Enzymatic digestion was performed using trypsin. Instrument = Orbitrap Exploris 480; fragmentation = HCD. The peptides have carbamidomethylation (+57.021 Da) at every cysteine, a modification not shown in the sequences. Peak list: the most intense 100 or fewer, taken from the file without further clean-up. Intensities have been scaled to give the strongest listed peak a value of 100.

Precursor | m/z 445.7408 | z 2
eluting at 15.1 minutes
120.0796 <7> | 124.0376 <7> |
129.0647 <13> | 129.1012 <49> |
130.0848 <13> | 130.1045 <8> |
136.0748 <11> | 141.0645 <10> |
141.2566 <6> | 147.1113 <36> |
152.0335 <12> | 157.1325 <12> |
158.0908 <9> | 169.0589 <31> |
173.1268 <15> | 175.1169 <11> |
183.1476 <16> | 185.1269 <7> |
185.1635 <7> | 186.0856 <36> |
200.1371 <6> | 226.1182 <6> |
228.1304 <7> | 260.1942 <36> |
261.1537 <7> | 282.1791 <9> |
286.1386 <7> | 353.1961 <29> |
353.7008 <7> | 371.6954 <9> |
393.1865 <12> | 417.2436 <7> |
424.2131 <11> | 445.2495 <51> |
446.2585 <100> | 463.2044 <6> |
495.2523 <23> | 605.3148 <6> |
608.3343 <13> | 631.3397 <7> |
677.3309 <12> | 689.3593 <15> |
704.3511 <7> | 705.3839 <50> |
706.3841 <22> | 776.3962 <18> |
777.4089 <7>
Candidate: GQPLAYNK
Confidence: 99%
Lower-ranked matches: none close
Formula: C40H63N11O12
Calculated monoisotopic mass: 889.4658 Da
Intensity explained: 48%
Bonds covered: 6 of 7
Order taken from the database: G1-Q2
Peak annotations: y1 (147.1113) | y2 (261.1537) | y3 (424.2131) | y4 (495.2523) | y5 (608.3343) | y6 (705.3839) | y6(2+) (353.1961) | b2 (186.0856) | y1-H2O (129.1012) | y1-NH3 (130.0848) | b2-NH3 (169.0589) | a2 (158.0908) | int LA-CO (157.1325) | int LA (185.1269) | int QP (226.1182) | int PLA (282.1791) | immonium Y (136.0748) | y1-H2O M+1 (130.1045) | y6(2+) M+1 (353.7008) | y6 M+1 (706.3841)